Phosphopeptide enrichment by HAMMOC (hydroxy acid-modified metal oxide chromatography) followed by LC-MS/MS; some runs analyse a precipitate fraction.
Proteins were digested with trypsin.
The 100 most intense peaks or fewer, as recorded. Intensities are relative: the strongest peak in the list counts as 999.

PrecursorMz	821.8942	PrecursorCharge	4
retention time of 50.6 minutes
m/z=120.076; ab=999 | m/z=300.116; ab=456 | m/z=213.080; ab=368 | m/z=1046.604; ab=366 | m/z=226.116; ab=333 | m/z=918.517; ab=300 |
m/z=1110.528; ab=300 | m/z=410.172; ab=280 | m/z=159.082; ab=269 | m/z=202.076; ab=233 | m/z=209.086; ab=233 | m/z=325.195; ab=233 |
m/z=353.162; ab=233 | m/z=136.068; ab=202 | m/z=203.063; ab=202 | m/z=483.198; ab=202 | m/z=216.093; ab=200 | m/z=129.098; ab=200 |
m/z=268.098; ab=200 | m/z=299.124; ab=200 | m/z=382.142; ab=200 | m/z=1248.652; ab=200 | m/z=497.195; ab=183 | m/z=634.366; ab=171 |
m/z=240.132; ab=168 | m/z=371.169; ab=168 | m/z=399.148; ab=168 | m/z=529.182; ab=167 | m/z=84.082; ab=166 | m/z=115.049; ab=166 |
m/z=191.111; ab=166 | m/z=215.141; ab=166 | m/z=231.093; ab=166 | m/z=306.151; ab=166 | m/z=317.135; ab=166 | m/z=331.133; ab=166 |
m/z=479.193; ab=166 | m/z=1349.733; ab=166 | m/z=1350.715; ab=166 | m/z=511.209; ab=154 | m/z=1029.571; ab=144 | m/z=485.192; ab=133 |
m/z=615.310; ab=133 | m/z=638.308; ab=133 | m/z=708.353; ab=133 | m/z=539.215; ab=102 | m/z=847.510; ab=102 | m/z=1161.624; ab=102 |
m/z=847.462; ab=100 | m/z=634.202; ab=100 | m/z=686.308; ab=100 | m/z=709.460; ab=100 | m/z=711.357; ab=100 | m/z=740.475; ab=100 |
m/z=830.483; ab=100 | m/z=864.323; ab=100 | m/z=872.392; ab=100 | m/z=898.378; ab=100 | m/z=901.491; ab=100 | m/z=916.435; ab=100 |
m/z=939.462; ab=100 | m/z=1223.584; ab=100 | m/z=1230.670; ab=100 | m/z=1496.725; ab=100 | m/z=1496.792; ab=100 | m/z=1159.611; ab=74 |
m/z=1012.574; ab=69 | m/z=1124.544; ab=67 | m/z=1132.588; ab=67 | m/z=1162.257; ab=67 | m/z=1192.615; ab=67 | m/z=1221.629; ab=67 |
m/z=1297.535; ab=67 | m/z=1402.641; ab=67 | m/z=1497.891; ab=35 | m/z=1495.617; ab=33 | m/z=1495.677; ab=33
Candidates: {"SNNTEPSWFPDSQNLAFTSDQAGRPQVYK": "highly likely"}
Formula: C144H210N40O49 | Monoisotopic mass: 3283.5170 Da | Precursor error: +9.3 ppm | Explained intensity: 27% | Cleavages seen: 9 of 28 | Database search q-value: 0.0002 | Measured neutral mass: 3283.548 Da | Stretches of unproven order: S1-N2, N3-A16, G23-R24, P25-K29
What each peak is:
m/z 1046.604: y9+
m/z 918.517: y8+
m/z 202.076: b2+
m/z 325.195: internal PQV
m/z 1248.652: y11+
m/z 634.366: y5+
m/z 399.148: b4-H2O+
m/z 529.182: b5-NH3+
m/z 84.082: imm(K-NH3)
m/z 331.133: internal DSQ
m/z 1349.733: y12+
m/z 1350.715: y12+ isotope
m/z 1029.571: y9-NH3+
m/z 615.310: internal PSWFP
m/z 1161.624: y10+
m/z 847.462: y7+
m/z 830.483: y7-NH3+
m/z 898.378: b8-H2O+
m/z 901.491: y8-NH3+
m/z 1230.670: y11-H2O+
m/z 1496.725: y13+